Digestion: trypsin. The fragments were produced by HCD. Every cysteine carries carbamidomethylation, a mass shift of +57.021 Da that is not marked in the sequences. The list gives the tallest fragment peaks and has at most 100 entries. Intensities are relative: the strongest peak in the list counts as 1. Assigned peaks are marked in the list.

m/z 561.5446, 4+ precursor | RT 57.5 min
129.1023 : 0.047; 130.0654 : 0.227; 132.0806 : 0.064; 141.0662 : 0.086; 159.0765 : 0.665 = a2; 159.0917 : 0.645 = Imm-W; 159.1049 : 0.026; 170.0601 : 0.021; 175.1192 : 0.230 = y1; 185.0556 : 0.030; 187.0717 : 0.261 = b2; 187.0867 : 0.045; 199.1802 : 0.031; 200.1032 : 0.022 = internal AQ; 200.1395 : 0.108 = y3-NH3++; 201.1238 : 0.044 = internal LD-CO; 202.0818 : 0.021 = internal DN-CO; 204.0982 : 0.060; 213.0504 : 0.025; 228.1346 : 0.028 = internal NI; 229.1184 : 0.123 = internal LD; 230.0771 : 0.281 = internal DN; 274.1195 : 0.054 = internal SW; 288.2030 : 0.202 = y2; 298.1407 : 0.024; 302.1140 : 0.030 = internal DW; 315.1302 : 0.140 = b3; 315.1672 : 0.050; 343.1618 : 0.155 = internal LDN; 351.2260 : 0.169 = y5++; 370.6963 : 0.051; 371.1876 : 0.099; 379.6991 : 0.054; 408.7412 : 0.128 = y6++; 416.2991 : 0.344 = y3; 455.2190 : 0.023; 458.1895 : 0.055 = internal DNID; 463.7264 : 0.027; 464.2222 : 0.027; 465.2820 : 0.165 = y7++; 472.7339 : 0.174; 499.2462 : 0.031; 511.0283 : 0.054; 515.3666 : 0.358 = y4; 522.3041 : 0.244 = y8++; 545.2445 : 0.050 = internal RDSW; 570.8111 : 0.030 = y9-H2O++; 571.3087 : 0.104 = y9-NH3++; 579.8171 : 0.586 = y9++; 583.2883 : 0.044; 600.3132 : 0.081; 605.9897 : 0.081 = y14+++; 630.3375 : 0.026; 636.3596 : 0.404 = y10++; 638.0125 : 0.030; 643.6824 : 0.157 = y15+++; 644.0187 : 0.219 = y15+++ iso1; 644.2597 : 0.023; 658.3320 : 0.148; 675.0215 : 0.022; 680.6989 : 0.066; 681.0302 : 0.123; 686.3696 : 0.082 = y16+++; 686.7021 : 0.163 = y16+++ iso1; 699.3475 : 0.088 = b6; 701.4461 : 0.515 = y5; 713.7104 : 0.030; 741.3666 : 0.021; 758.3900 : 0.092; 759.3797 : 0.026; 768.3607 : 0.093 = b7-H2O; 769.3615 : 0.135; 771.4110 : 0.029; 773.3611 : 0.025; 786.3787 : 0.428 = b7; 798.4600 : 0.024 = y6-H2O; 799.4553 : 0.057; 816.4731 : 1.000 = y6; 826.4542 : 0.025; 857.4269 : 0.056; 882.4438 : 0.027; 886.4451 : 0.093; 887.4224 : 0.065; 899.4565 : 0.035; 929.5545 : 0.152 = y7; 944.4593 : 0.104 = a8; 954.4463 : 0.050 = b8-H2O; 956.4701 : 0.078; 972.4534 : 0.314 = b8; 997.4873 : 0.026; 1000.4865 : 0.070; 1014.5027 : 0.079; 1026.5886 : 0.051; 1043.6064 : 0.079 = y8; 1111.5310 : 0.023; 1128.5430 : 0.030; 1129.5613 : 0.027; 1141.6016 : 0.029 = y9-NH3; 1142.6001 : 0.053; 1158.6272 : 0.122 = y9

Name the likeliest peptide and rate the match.
DAQIRDSWLDNIDWVKIR
Conf.: 99%

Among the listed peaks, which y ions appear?
y1, y2, y3, y4, y5, y6, y7, y8, y9, y10, y14, y15 and y16.

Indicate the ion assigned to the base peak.
The peak at m/z 816.4731 is the ion y6, which here means the last 6 residues (DWVKIR), charge 1+.

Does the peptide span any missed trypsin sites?
Cleavage did not occur after R5 and K16; the total is 2.